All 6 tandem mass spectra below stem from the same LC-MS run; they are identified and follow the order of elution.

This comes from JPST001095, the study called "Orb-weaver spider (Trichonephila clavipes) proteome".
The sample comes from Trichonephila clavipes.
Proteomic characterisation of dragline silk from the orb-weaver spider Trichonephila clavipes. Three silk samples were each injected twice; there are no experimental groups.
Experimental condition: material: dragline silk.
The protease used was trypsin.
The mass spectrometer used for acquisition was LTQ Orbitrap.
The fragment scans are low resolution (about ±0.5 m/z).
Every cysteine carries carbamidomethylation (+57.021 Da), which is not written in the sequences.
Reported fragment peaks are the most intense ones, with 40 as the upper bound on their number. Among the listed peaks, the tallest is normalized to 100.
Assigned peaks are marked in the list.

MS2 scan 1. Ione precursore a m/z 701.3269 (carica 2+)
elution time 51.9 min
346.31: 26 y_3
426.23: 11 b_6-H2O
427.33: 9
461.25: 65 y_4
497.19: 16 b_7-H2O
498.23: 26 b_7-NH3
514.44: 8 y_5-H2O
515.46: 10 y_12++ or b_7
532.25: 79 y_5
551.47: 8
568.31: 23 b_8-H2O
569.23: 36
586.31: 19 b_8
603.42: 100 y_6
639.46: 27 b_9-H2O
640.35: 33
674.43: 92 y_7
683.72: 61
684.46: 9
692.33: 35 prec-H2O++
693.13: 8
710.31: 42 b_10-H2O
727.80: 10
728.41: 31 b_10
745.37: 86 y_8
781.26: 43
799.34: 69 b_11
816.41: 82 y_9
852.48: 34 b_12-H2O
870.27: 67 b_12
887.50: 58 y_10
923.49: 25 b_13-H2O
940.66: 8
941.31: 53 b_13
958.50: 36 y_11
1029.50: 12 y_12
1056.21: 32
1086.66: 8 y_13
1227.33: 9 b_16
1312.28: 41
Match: GGNSGAAAAAAAADGNR (confidence 0.99)
Monoisotopic mass: 1400.6393 Da
Observed mass: 1400.639 Da
Order taken from the database: G1-S4, G15-N16

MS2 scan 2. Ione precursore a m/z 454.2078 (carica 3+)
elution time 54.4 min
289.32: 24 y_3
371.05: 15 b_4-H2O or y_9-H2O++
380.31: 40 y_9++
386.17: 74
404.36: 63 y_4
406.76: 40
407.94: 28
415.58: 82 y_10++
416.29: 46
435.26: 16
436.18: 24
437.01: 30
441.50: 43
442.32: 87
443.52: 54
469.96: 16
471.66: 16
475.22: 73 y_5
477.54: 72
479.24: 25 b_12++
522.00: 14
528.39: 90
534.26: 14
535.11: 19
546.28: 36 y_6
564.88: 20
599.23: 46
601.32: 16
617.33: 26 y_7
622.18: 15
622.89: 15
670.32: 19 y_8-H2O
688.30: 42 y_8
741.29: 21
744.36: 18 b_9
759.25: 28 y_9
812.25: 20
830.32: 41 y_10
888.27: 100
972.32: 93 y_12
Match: EGSDAAAAAAAADGGR (confidence 0.99)
Monoisotopic mass: 1359.6015 Da
Observed mass: 1359.602 Da
Order taken from the database: E1-D4, G14-R16

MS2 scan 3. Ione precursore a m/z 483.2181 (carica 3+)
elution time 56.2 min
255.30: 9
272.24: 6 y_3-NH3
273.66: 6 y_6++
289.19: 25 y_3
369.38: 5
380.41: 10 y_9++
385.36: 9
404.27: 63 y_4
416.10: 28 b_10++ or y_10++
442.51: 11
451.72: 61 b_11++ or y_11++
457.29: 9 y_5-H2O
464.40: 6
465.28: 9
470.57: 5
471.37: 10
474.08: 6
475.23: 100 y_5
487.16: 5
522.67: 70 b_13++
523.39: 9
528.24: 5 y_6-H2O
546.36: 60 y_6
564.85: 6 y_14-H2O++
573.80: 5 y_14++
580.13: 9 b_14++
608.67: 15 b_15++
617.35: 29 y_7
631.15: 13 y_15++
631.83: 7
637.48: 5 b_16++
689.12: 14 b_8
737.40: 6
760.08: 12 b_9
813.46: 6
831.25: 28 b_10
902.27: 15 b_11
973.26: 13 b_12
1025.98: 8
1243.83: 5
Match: GEDSSAAAAAAAADGGR (confidence 0.99)
Monoisotopic mass: 1446.6335 Da
Observed mass: 1446.632 Da
Order taken from the database: G1-E2, S4-A8

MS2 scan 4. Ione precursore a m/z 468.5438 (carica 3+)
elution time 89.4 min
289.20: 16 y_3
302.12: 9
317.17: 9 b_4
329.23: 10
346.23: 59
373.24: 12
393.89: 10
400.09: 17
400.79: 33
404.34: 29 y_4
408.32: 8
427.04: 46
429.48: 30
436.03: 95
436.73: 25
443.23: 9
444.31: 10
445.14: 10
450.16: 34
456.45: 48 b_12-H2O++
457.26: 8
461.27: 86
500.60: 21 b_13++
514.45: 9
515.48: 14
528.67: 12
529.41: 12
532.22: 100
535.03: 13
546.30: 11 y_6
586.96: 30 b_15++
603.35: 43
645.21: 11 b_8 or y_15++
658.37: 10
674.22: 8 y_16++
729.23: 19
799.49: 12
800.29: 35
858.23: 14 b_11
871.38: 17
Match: GGDSDAAAAAAAADGGR (confidence 0.90)
Monoisotopic mass: 1402.6073 Da
Observed mass: 1402.610 Da
Order taken from the database: G2-S4, D5-A11, G16-R17

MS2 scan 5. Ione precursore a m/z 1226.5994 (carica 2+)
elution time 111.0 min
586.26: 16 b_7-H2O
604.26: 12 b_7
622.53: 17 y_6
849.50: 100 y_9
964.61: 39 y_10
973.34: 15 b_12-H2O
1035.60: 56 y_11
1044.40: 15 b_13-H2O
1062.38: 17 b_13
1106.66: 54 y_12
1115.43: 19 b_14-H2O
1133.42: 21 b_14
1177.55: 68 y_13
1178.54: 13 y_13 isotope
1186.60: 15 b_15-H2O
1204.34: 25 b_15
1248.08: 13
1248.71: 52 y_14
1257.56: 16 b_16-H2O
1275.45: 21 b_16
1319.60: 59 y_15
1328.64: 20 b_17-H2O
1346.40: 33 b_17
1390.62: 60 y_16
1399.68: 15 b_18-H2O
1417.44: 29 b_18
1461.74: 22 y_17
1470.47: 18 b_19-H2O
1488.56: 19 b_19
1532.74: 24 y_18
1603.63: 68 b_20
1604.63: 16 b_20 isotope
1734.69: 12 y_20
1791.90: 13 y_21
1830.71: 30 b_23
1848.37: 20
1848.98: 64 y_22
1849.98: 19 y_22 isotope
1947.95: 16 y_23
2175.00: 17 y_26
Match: GGYGGLVGGSDAAAAAAAADGGLGGLYGR (confidence 0.99)
Monoisotopic mass: 2451.1779 Da
Observed mass: 2451.184 Da
Order taken from the database: G1-Y3, G4-L6, S10-D11, G21-L23, G24-R29

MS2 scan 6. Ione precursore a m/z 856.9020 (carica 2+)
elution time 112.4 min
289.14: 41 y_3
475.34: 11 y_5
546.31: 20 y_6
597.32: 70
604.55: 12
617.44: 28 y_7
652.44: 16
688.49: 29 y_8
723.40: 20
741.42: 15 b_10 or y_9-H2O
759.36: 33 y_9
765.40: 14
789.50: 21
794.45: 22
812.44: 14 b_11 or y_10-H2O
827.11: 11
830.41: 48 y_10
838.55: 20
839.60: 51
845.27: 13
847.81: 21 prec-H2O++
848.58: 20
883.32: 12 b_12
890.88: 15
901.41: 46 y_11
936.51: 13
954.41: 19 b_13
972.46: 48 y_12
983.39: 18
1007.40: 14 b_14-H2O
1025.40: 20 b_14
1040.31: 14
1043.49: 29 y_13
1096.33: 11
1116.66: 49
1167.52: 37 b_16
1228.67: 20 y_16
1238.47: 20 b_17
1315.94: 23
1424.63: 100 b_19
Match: GPGGESGGAAAAAAAAAADGGR (confidence 0.99)
Monoisotopic mass: 1711.7874 Da
Observed mass: 1711.789 Da
Order taken from the database: G1-S6, G7-A9, A18-D19, G20-R22